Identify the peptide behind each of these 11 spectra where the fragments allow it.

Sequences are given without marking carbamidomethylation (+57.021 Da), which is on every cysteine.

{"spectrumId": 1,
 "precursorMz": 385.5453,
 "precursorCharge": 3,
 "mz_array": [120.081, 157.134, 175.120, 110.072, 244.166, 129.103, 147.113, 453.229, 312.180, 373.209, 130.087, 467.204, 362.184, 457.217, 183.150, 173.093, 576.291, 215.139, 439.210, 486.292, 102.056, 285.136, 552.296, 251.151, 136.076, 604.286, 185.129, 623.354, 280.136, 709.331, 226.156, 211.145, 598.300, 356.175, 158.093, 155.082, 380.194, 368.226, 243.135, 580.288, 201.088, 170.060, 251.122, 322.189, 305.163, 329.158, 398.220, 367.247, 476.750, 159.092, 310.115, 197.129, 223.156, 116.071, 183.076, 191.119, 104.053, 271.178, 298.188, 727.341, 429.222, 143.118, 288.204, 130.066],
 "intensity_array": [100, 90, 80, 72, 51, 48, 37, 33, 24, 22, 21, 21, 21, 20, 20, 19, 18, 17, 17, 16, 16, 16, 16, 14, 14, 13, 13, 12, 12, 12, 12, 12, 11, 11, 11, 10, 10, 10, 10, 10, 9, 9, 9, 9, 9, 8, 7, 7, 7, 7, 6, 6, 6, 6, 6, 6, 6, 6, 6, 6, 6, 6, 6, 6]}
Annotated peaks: nothing assigned
Top hit: not identified

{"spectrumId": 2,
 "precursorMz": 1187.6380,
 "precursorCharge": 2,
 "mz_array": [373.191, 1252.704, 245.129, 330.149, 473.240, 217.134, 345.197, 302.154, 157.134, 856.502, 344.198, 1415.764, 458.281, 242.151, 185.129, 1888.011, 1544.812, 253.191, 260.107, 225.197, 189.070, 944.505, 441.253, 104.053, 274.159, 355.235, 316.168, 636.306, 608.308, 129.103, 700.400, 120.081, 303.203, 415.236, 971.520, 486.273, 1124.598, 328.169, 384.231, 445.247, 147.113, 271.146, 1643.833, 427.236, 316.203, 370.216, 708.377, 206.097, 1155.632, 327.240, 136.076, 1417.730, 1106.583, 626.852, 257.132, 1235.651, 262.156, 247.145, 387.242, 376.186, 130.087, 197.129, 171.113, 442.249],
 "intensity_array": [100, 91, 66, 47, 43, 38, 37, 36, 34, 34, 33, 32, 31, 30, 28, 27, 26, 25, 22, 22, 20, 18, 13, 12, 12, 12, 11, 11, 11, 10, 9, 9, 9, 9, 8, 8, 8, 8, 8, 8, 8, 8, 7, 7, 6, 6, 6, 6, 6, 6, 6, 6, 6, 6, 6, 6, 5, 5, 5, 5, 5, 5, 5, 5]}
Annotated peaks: 147.113 y1 +K; 303.203 y3 +GV; 700.400 y8; 856.502 y9 +R; 971.520 y10 +D; 1252.704 y13 +PAI; 626.852 y13^2; 1415.764 y14 +Y; 708.377 y14^2; 1544.812 y15 +E; 1888.011 y18 +PFV; 944.505 y18^2; 185.129 b2 +AI; 316.168 b3 +M; 373.191 b4 +G; 486.273 b5 +L; 129.103 y1-18; 130.087 y1-17; 157.134 a2; 345.197 a4; 458.281 a5; 171.113 GL internal; 189.070 MG internal; 217.134 PF-28 internal; 245.129 PF internal; 247.145 FV internal; 302.154 IMG internal; 344.198 PFV internal; 376.186 FVE internal; 415.236 IMGL internal; 445.247 YPAI internal; 473.240 PFVE internal; 636.306 PFVEY internal; 104.053 imm M; 120.081 imm F; 136.076 imm Y
Top hit: AIMGLPFVEYPAIDRPSGGVGVK selected as M+1 [99%]

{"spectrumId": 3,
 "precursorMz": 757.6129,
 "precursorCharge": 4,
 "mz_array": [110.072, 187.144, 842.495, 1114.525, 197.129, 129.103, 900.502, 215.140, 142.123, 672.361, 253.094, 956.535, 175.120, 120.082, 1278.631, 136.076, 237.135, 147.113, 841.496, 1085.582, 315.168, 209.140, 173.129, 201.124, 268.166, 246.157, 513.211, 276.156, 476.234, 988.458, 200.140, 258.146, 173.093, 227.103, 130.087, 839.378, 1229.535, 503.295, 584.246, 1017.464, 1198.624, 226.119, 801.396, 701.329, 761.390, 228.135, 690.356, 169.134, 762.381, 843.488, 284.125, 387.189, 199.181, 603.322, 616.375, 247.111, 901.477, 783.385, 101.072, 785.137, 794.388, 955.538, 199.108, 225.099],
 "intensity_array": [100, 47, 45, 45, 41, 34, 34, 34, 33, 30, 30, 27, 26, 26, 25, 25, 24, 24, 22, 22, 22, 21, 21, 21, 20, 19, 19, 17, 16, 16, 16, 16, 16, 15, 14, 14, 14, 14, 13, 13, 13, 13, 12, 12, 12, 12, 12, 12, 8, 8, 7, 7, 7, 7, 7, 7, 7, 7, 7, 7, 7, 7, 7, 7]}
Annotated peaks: 147.113 y1 +K; 276.156 y2 +E; 476.234 y4 +AE; 672.361 y6 +PV; 801.396 y7 +E; 1017.464 y9 +TD; 1114.525 y10 +P; 1229.535 y11 +D; 215.140 b2 +IT; 129.103 y1-18; 130.087 y1-17; 258.146 y2-18; 387.189 y3-18; 783.385 y7-18; 197.129 b2-18; 268.166 b3-18; 187.144 a2; 513.211 PYHD internal; 110.072 imm H; 136.076 imm Y
Top hit: ITATEALSHEYLAPYHDPTDEPVAEEK selected as M+1 [90%]

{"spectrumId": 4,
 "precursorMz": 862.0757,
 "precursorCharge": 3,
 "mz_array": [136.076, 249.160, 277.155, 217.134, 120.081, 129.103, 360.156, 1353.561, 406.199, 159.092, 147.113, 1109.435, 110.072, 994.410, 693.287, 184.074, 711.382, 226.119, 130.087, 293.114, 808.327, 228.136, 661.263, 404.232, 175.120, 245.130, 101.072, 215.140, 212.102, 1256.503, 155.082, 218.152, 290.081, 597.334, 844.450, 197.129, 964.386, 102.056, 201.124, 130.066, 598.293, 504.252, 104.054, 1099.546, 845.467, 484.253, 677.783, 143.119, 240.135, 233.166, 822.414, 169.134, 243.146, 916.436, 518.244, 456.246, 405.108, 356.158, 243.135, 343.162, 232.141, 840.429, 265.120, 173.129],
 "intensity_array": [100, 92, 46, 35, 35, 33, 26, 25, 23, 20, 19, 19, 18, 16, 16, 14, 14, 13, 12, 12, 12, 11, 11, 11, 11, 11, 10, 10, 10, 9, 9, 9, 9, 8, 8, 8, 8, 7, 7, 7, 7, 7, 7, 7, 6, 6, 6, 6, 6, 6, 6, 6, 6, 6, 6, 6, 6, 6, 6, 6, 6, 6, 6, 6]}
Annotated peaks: 147.113 y1 +K; 218.152 y2 +A; 404.232 y3 +W; 808.327 y6 +DCE; 994.410 y7 +W; 1109.435 y8 +D; 1256.503 y9 +F; 1353.561 y10 +P; 277.155 b2 +LY; 406.199 b3 +E; 129.103 y1-18; 130.087 y1-17; 201.124 y2-17; 1099.546 b10-17; 249.160 a2; 155.082 GP internal; 212.102 PN internal; 215.140 EL-28 internal; 217.134 PF-28 internal; 228.136 LN internal; 243.135 EL internal; 243.146 NK internal; 245.130 PF internal; 265.120 YE-28 internal; 290.081 CE internal; 293.114 YE internal; 356.158 GPNS internal; 360.156 PFD internal; 405.108 DCE internal; 661.263 PFDWD internal; 102.056 imm E; 120.081 imm F; 136.076 imm Y; 159.092 imm W
Top hit: LYELNKGPNSIPFDWDCEWAK selected as M+2 [85%]; alternatively LYELN[+0.9840]KGPNSIPFDWDCEWAK selected as M+1 [5%]; alternatively LYELNKGPN[+0.9840]SIPFDWDCEWAK selected as M+1 [5%]
A deamidated peptide is hard to tell from a heavier isotope of the unmodified one.

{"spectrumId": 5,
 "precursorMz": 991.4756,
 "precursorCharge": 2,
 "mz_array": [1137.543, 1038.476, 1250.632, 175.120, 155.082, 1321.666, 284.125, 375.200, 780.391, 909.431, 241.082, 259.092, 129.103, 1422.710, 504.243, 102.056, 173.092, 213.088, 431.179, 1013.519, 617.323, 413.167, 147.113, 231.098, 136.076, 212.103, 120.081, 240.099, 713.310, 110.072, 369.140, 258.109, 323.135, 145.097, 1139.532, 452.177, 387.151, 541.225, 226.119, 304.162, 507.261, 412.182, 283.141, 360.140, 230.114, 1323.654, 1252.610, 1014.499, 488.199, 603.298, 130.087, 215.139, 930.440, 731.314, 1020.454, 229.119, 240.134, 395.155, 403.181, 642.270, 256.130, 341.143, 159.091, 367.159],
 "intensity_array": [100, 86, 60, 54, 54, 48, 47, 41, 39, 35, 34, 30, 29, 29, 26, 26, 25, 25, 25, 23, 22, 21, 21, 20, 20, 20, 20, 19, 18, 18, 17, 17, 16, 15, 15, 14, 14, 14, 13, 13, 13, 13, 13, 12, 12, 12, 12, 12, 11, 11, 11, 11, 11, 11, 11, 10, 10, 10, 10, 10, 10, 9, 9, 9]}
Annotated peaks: 175.120 y1 +R; 304.162 y2 +E; 375.200 y3 +A; 504.243 y4 +E; 617.323 y5 +L; 780.391 y6 +Y; 909.431 y7 +E; 1038.476 y8 +E; 1137.543 y9 +V; 1250.632 y10 +L; 1321.666 y11 +A; 1422.710 y12 +T; 173.092 b2 +AT; 431.179 b4 +EE; 731.314 b7 +QTA; 1020.454 y8-18; 155.082 b2-18; 284.125 b3-18; 413.167 b4-18; 541.225 b5-18; 642.270 b6-18; 713.310 b7-18; 145.097 a2; 403.181 a4; 212.103 QT-18 internal; 213.088 TE-18 internal; 229.119 VE internal; 230.114 QT internal; 231.098 TE internal; 240.099 EQ-18 internal; 241.082 EE-18 internal; 258.109 EQ internal; 259.092 EE internal; 360.140 TEE internal; 369.140 EEQ-18 internal; 387.151 EEQ internal; 488.199 TEEQ internal; 102.056 imm E; 136.076 imm Y
Top hit: ATEEQTALVEEYLEAER selected as M+1 [99%]

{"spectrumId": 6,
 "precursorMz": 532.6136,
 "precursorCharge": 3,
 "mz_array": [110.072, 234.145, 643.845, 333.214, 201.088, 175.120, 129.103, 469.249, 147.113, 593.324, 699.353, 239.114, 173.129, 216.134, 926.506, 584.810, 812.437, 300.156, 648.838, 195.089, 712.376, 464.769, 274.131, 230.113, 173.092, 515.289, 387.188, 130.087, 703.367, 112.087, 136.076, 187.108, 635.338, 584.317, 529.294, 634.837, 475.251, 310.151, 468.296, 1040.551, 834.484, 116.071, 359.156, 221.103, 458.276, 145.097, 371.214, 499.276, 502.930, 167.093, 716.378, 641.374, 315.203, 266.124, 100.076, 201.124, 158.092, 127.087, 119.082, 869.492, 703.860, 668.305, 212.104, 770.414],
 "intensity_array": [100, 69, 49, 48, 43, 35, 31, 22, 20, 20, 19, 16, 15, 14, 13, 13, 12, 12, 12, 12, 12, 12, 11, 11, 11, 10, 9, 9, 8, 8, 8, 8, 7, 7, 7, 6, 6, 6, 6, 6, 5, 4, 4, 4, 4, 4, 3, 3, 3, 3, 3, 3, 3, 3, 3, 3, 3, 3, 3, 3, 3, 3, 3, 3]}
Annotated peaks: 175.120 y1 +R; 716.378 y6; 464.769 y8^2 +VL; 529.294 y9^2 +E; 593.324 y10^2 +Q; 643.845 y11^2 +T; 712.376 y12^2 +H; 475.251 y12^3; 173.092 b2 +AT; 310.151 b3 +H; 668.305 b6 +TQE; 469.249 b9^2 +VLG; 158.092 y1-17; 371.214 y3-17; 499.276 y4-17; 699.353 y6-17; 812.437 y7-17; 1040.551 y9-17; 584.317 y10-18^2; 584.810 y10-17^2; 634.837 y11-18^2; 635.338 y11-17^2; 703.367 y12-18^2; 703.860 y12-17^2; 145.097 a2; 201.088 GE[+14.0157] internal; 212.104 TQ-18 internal; 221.103 TH-18 internal; 230.113 TQ internal; 239.114 TH internal; 359.156 TQE internal; 110.072 imm H; 112.087 imm R-17
Top hit: ATHTQEVLGE[+14.0157]QGRR [85%]

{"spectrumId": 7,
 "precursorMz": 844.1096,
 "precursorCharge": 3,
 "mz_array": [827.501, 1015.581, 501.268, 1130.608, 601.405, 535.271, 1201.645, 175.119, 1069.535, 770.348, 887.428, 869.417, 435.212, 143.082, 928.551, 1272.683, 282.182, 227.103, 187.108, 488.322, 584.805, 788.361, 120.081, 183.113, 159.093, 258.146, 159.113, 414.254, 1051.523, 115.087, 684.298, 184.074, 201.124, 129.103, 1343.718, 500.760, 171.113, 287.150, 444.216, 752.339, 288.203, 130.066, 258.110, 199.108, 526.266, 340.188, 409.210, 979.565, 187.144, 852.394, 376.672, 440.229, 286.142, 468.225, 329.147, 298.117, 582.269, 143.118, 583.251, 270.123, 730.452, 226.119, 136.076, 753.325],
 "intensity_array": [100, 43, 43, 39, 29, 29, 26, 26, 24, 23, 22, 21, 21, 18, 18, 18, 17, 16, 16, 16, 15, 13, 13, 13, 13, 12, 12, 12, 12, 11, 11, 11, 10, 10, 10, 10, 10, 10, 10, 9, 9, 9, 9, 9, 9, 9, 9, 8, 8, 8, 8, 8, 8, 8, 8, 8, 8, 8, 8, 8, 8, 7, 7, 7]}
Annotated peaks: 175.119 y1 +R; 288.203 y2 +L; 488.322 y4 +SI; 601.405 y5 +L; 730.452 y6 +E; 827.501 y7 +P; 414.254 y7^2; 928.551 y8 +T; 1015.581 y9 +S; 1130.608 y10 +D; 1201.645 y11 +A; 1272.683 y12 +A; 1343.718 y13 +A; 788.361 b7; 887.428 b8 +V; 298.117 b2-17; 468.225 b4-17; 582.269 b5-18; 583.251 b5-17; 684.298 b6-17; 770.348 b7-18; 869.417 b8-18; 1069.535 b10-18; 287.150 a2; 115.087 AA-28 internal; 143.082 AA internal; 143.118 GL-28 internal; 159.113 SV-28 internal; 171.113 GL internal; 183.113 LS-18 internal; 187.108 SV internal; 199.108 TP internal; 201.124 LS internal; 227.103 PE internal; 258.110 AAD internal; 258.146 SVA internal; 286.142 GLD internal; 329.147 AAAD internal; 340.188 PEL internal; 159.093 imm W
Top hit: QWGLDTSVLSVAAADSTPELSILR selected as M+1 [99%]

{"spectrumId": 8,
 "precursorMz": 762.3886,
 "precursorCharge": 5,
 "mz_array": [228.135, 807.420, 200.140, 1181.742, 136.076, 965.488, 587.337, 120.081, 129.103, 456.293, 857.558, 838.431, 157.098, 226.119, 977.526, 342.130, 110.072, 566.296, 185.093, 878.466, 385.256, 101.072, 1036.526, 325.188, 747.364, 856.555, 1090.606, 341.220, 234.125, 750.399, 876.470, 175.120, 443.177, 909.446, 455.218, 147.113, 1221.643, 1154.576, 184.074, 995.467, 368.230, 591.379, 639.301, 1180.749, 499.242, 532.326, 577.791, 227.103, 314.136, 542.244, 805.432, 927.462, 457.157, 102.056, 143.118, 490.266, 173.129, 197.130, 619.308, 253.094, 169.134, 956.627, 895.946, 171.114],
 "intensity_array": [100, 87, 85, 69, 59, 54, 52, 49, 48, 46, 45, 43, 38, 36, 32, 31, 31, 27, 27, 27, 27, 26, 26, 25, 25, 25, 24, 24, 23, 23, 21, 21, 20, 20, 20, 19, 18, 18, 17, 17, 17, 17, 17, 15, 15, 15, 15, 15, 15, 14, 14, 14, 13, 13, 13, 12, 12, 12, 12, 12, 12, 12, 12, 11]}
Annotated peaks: 175.120 y1 +R; 385.256 y3 +PI; 456.293 y4 +A; 587.337 y5 +M; 750.399 y6 +Y; 807.420 y7 +G; 878.466 y8 +A; 965.488 y9 +S; 1036.526 y10 +A; 185.093 b2 +SP; 314.136 b3 +E; 443.177 b4 +E; 542.244 b5 +V; 1154.576 b11; 577.791 b11^2; 368.230 y3-17; 566.296 y11-18^2; 157.098 a2; 455.218 PEEV internal; 101.072 imm Q; 102.056 imm E; 110.072 imm H; 120.081 imm F; 136.076 imm Y
Top hit: SPEEVANADKLILPGVGHFGHCLSQLASAGYMAPIR selected as M+2 [80%]; alternatively SPEEVANADKLILPGVGHFGHCLSQ[+0.9840]LASAGYMAPIR selected as M+1 [5%]
A deamidated peptide is hard to tell from a heavier isotope of the unmodified one.

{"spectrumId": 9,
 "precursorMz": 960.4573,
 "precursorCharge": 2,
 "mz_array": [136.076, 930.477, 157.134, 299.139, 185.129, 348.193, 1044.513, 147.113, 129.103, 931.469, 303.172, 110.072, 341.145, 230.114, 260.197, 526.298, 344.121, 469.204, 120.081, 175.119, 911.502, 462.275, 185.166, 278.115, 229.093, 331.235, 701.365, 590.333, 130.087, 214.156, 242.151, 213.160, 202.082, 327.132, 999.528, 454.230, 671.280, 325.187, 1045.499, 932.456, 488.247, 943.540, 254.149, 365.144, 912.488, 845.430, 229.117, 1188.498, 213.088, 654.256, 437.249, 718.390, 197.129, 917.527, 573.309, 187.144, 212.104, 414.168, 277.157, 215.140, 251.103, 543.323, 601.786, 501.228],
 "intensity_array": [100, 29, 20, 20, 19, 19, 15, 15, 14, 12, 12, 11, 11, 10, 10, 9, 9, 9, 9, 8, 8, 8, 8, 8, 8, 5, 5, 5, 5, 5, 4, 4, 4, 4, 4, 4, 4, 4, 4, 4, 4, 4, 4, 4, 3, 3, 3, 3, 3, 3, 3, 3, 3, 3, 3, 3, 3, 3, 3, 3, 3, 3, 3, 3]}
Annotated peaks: 147.113 y1 +K; 260.197 y2 +L; 331.235 y3 +A; 462.275 y4 +M; 590.333 y5 +Q; 718.390 y6 +Q; 930.477 y8 +PD; 1044.513 y9 +N; 185.129 b2 +AL; 348.193 b3 +Y; 129.103 y1-18; 130.087 y1-17; 573.309 y5-17; 701.365 y6-17; 157.134 a2; 202.082 SN internal; 212.104 NP internal; 213.088 PD internal; 251.103 YS internal; 277.157 LY internal; 278.115 NY internal; 299.139 YY-28 internal; 327.132 YY internal; 341.145 PDQ internal; 365.144 YSN internal; 414.168 YYS internal; 469.204 PDQQ internal; 671.280 PDQQMA internal; 136.076 imm Y
Top hit: ALYYSNYNPDQQMALK selected as M+1 [98%]

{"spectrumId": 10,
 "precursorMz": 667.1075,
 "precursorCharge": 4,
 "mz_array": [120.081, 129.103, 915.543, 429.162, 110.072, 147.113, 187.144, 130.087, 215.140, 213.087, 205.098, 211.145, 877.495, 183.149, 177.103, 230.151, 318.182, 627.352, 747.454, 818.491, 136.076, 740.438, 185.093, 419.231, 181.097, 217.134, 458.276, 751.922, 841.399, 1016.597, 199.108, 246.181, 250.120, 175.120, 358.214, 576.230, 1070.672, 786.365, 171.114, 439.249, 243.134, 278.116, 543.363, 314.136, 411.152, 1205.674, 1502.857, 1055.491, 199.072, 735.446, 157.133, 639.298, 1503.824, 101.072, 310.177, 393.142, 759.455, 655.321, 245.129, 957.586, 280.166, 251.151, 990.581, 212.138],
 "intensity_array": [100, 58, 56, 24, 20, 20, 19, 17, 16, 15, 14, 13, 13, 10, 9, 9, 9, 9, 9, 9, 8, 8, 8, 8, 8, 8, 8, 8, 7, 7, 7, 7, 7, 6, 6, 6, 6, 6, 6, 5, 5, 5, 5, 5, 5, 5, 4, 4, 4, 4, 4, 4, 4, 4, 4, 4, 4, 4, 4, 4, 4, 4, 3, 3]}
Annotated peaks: 147.113 y1 +K; 246.181 y2 +V; 627.352 y5 +SFF; 740.438 y6 +L; 877.495 y7 +H; 439.249 y7^2; 990.581 y8 +I; 1205.674 y10 +SQ; 1502.857 y13 +PTV; 751.922 y13^2; 245.129 b2 +FP; 576.230 b5 +DTD; 786.365 b7 +PL; 129.103 y1-18; 130.087 y1-17; 217.134 a2; 314.136 PDT internal; 358.214 PLF internal; 429.162 PDTD internal; 639.298 PDTDPL internal; 101.072 imm Q; 110.072 imm H; 120.081 imm F
Top hit: FPDTDPLFTKPTVSQIHLSFFVK selected as M+1 [99%]

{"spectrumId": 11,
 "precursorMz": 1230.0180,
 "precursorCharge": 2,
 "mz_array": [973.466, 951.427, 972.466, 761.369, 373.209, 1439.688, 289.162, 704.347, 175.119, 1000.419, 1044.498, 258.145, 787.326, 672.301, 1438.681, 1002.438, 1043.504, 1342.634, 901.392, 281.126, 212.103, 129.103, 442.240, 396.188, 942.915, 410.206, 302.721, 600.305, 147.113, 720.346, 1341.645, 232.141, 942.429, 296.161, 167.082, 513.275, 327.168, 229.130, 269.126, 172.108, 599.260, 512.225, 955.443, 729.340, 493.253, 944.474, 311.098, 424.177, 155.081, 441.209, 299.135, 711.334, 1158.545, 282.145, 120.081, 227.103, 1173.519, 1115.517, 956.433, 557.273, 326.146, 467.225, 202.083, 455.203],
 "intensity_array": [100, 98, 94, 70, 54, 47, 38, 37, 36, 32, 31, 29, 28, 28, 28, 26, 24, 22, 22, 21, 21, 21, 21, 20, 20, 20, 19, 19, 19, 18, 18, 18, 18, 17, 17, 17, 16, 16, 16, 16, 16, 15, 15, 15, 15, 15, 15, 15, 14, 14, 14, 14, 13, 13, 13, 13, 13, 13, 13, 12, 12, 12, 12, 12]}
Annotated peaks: 147.113 y1 +K; 373.209 y3 +PE; 1000.419 y18^2; 258.145 b3 +SGL; 129.103 y1-18; 513.275 y5-98; 600.305 y6-98; 729.340 y7-98; 901.392 y9-98; 1002.438 y10-98; 1115.517 y11-98; 951.427 y18-98^2; 327.168 b4-18; 441.209 b5-18; 281.126 SNP-18 internal; 296.161 PPT internal; 299.135 SNP internal; 396.188 SNPP internal; 410.206 NPPT internal; 557.273 PPTNF internal; 672.301 PPTNFD internal; 120.081 imm F
Top hit: SGLSNPPTNFDDITGDESAS[+79.9663]PEK selected as M+1 [85%]; alternatively SGLSNPPTNFDDITGDES[+79.9663]ASPEK selected as M+1 [5%]
Too few site-determining ions to place the modification firmly.

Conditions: The sample originates from Neurospora crassa. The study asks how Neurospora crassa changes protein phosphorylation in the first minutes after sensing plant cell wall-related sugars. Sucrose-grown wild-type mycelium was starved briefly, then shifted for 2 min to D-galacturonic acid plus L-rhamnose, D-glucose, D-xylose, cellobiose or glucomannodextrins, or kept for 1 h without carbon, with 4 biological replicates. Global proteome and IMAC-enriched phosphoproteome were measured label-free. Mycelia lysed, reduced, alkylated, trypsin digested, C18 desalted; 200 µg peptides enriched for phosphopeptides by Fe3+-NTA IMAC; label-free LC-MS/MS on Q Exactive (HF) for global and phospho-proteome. The sample was digested using trypsin.